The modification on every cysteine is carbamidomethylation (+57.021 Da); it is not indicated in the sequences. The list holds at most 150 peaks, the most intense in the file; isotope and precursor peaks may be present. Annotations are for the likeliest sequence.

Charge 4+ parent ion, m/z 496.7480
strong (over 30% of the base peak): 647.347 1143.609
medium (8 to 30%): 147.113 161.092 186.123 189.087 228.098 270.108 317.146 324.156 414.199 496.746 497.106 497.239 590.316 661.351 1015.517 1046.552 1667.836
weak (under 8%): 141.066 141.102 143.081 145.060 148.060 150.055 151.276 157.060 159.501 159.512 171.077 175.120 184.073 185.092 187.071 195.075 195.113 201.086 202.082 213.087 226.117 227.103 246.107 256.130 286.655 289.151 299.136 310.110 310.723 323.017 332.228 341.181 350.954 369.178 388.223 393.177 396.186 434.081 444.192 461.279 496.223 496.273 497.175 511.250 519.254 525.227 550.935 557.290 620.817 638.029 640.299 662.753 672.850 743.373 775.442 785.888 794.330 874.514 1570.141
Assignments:
145.060,int SG
147.113,y1
161.092,a2
171.077,b2-18
184.073,int SN-18
186.123,int KG
187.071,int GE
189.087,b2
195.113,int PP
202.082,int SN
226.117,int GAP
227.103,int PE
228.098,b3-18
246.107,b3
270.108,int PGD
289.151,a4
299.136,b4-18
317.146,b4
324.156,int PPE
369.178,int PGDV
388.223,y7^2
396.186,b5-18
414.199,b5
461.279,y4
496.746,p^4
511.250,b6
525.227,int PPESN
590.316,y5
620.817,y12-17^2
640.299,b7
647.347,y6
672.850,y13^2
775.442,y7
785.888,y15^2
874.514,y8
1046.552,y10
1143.609,y11
1667.836,y16
Peptide: TSGAPPESNPGDVKGEGTRK, high, 99%
PTMs: none | Monoisotopic mass: 1982.9657 Da | Error: -1.4 ppm | Matched intensity: 70% | Cleavages seen: 14 of 19 | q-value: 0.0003 | Measured neutral mass: 1982.963 Da | Residues whose order the peaks leave open: T1-S2, S8-N9, G11-D12, G17-R19

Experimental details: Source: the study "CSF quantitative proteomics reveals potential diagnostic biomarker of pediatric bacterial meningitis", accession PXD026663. organism=Homo sapiens. Sample conditions: material: cerebrospinal fluid. The protease here was trypsin. The mass spectrometer was Q Exactive. Peaks come from MaxQuant's processed lists, in which most multiply charged fragments are given as 1+.